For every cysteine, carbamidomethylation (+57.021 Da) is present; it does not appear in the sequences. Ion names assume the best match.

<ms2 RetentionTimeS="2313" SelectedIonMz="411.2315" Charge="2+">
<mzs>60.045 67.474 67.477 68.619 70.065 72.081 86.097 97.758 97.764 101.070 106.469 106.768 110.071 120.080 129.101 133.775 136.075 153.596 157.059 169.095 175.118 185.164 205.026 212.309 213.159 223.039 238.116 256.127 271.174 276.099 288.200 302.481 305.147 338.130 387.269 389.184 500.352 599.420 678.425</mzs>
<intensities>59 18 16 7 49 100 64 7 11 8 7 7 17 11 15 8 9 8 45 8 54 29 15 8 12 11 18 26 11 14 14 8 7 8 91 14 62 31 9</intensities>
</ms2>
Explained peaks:
175.118 y1 +R
288.200 y2 +L
387.269 y3 +V
500.352 y4 +I
271.174 y2-NH3
60.045 a1
185.164 internal IV-CO
213.159 internal IV
72.081 imm. V
86.097 imm. L/I
Possible peptides: {"SM[Oxidation]SIVLR": 0.95}
Mods: oxidation on M2 | Chemical formula: C34H64N10O11S | Calculated monoisotopic mass: 820.4477 Da | Intensity explained: 54% | Cleavages seen: 4 of 6 | Organism: Homo sapiens | Precursor neutral mass: 820.448 Da | Order taken from the database: S1-S3

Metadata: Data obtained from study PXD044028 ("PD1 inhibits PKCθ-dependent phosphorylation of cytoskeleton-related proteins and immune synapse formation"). Organism: Homo sapiens. Sample details: material: primary CD4 T cells; extract: anti-PKCθ immunoprecipitation. Enzyme used for proteolysis: trypsin.